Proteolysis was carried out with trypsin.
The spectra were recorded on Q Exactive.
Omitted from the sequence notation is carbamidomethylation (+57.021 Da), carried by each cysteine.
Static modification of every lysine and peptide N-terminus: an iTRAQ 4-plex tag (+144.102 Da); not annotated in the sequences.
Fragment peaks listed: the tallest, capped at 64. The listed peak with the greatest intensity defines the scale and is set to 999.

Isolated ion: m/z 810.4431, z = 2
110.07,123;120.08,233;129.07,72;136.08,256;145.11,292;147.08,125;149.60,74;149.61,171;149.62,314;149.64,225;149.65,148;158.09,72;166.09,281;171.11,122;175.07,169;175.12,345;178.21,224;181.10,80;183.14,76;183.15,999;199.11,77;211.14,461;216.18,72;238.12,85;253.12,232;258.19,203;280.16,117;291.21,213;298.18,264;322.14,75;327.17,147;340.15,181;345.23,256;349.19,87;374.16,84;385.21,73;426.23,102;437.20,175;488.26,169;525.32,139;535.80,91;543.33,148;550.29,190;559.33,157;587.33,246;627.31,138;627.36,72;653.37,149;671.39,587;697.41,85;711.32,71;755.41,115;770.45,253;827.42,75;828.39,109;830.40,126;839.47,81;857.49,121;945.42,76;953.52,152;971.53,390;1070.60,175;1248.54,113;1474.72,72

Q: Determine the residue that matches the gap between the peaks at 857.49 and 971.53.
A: That is a gap of 114.04, so it matches asparagine (N) (residue mass 114.04).

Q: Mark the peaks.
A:
166.09: y1
253.12: y2
340.15: y3
550.29: y5
345.23: b2
543.33: b4
671.39: b5
770.45: b6
857.49: b7
971.53: b8
1070.60: b9
322.14: y3-H2O
525.32: b4-H2O
653.37: b5-H2O
839.47: b7-H2O
953.52: b8-H2O
216.18: a1
280.16: int PIS-H2O
298.18: int PIS
327.17: int PTQ
385.21: int PISS
426.23: int PTQV
627.31: int PTQVSN
120.08: imm(F)
145.11: cleaved tag

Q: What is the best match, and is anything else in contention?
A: VTPTQVSNVPISSF - very strong, 99%

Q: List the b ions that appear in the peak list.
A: b2, b4, b5, b6, b7, b8 and b9.

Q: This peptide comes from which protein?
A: Coiled-coil domain-containing protein 116 (Ccdc116, Q80X53), residues 409 to 422.

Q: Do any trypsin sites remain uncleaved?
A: None present.

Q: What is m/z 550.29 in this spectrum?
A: Peak at m/z 550.29, assigned y5: the last 5 residues (PISSF), charge 1+.